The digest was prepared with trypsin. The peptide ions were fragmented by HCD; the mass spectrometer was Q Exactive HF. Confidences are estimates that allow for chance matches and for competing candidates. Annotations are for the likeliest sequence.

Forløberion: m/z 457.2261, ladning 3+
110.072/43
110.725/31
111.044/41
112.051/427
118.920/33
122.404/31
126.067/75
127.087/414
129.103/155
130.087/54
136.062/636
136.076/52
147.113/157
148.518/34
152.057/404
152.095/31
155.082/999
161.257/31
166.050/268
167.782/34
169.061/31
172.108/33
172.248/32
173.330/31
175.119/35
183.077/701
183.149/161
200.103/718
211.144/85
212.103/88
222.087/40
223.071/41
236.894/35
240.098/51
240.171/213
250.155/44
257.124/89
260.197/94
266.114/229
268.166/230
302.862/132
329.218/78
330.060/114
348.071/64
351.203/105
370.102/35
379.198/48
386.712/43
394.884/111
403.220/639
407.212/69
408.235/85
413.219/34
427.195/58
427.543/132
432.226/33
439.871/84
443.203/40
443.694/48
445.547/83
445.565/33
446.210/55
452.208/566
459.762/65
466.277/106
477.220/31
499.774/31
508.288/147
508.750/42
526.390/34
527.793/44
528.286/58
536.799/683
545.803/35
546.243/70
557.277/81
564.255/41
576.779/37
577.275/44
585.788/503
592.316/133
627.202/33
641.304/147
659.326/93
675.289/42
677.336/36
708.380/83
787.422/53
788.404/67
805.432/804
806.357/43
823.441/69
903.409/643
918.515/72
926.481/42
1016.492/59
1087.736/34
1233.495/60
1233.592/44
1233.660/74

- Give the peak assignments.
  110.072,Imm-H
127.087,internal GP-CO
129.103,y1-H2O
130.087,y1-NH3
147.113,y1
155.082,internal GP
172.108,a2
183.077,b2-NH3
183.149,internal PL-CO
200.103,b2
211.144,internal PL
212.103,internal PN
240.098,b3-NH3
257.124,b3
260.197,y2
268.166,internal GPL
329.218,y3-H3PO4
403.220,y7-H3PO4++
427.195,y3
443.203,y7-H2O++
443.694,y7-NH3++
452.208,y7++
459.762,y8-H3PO4++
466.277,y4-H3PO4
477.220,internal PNQH
508.288,y9-H3PO4++
508.750,y8++
536.799,y10-H3PO4++
546.243,y4-H2O
557.277,y9++
564.255,y4
576.779,y10-H2O++
577.275,y10-NH3++
585.788,y10++
641.304,y11-NH3++
675.289,y5-NH3
708.380,y6-H3PO4
788.404,b8-H2O
805.432,y7-H3PO4
806.357,y6
903.409,y7
918.515,y8-H3PO4
1016.492,y8

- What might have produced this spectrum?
  AQGPLPNQHS(ph)LK
Probability: 0.99
Other contenders: none

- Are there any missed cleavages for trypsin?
  It has none.

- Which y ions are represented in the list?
  y1, y2, y3, y4, y6, y7, y8, y9 and y10.